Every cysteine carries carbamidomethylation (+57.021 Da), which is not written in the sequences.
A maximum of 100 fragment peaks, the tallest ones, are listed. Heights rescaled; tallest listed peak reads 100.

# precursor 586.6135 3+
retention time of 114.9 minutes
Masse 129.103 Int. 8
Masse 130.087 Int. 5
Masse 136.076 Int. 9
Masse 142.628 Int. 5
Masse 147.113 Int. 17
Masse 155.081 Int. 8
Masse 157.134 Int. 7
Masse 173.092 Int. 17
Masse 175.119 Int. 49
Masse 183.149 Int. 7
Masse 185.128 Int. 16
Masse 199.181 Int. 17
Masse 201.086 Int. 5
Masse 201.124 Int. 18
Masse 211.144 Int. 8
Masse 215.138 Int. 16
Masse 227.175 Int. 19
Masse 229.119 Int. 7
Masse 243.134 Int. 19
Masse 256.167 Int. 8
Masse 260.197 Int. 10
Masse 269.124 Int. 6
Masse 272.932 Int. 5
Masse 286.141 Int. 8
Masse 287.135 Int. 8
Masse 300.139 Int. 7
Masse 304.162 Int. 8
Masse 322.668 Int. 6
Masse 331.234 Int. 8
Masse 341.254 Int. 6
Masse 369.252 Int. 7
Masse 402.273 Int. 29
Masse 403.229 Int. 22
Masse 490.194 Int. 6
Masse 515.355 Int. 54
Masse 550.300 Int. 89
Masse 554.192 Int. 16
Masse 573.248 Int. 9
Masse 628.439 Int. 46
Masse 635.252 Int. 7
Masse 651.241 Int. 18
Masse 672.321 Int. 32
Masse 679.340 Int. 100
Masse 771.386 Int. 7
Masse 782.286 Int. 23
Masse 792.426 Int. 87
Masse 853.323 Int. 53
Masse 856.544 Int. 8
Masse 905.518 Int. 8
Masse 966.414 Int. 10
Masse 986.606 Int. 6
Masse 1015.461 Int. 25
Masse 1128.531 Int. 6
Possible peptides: {"YGDM(+15.99)APMAIIEFVER": "95%"}
Mods: oxidation on M4
Calculated mass: 1756.8164 Da
Precursor error: +1.3 ppm
Matched intensity: 63%
Cleavages seen: 10 of 14
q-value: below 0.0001
Species: Paracoccus denitrificans
Neutral mass: 1756.819 Da
Residues whose order the peaks leave open: Y1-A5
Annotation: 175.119 (y1+) | 304.162 (y2+) | 403.229 (y3+) | 550.300 (y4+) | 679.340 (y5+) | 792.426 (y6+) | 905.518 (y7+) | 554.192 (b5+) | 651.241 (b6+) | 782.286 (b7+) | 853.323 (b8+) | 966.414 (b9+) | 287.135 (y2-NH3+) | 490.194 (b5-CH4SO+) | 157.134 (internal AI-CO) | 185.128 (internal AI) | 199.181 (internal II-CO) | 201.124 (internal VE-CO) | 215.138 (internal IE-CO) | 227.175 (internal II) | 229.119 (internal VE) | 243.134 (internal IE) | 300.139 (internal APM) | 136.076 (immonium Y)
Another precursor seems to contribute: AEDKEVVEDLILAAIK (3+), giving 147.113 (y1+) | 201.086 (b2+) | 260.197 (y2+) | 331.234 (y3+) | 402.273 (y4+) | 515.355 (y5+) | 573.248 (b5+) | 628.439 (y6+) | 672.321 (b6+) | 771.386 (b7+) | 1015.461 (b9+)

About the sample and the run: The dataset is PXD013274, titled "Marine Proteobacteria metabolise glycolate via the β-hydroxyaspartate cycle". The sample is from Paracoccus denitrificans PD1222. Sample details: strain: PD1222; material: cells; time: mid-exponential phase; extract: SDS lysate, tryptic peptides (SP3). Digest: trypsin. These spectra were measured on Q Exactive.